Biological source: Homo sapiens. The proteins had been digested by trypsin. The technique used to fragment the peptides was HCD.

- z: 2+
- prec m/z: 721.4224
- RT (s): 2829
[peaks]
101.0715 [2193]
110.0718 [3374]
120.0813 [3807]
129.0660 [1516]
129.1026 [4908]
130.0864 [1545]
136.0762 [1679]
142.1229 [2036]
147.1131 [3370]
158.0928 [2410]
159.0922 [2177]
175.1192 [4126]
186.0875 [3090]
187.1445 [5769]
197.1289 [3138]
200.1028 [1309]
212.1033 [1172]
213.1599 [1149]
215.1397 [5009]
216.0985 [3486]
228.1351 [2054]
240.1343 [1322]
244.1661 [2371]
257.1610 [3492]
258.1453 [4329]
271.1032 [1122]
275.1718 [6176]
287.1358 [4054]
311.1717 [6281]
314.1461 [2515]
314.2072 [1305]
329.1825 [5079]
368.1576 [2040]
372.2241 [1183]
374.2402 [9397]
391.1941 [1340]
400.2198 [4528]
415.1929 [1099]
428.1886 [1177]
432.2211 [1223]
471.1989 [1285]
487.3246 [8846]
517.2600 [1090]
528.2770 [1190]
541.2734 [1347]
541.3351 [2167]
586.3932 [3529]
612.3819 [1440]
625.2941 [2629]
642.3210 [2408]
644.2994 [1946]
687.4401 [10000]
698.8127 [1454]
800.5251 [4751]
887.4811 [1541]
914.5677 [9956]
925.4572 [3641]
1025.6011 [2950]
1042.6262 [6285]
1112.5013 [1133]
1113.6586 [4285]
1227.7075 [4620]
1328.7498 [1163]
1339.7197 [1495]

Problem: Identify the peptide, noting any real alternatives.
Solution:
  ITNAQNITVIVQK: 0.99

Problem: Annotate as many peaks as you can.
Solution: y1 at 147.1131; y2 at 275.1718; y3 at 374.2402; y4 at 487.3246; y5 at 586.3932; y6 at 687.4401; y7 at 800.5251; y8 at 914.5677; y9 at 1042.6262; y10 at 1113.6586; y11 at 1227.7075; y12 at 1328.7498; b2 at 215.1397; b3 at 329.1825; b4 at 400.2198; b5 at 528.2770; b6 at 642.3210; y1-H2O at 129.1026; y1-NH3 at 130.0864; y2-H2O at 257.1610; y2-NH3 at 258.1453; y9-NH3 at 1025.6011; b2-H2O at 197.1289; b3-H2O at 311.1717; b6-NH3 at 625.2941; a2 at 187.1445; a4 at 372.2241; internal NA-CO at 158.0928; internal NA at 186.0875; internal AQ at 200.1028; internal VI at 213.1599; internal TN at 216.0985; internal NI at 228.1351; internal TNA at 287.1358; internal NAQ at 314.1461; internal ITV at 314.2072; internal TNAQ at 415.1929; internal NAQN at 428.1886; imm(Q) at 101.0715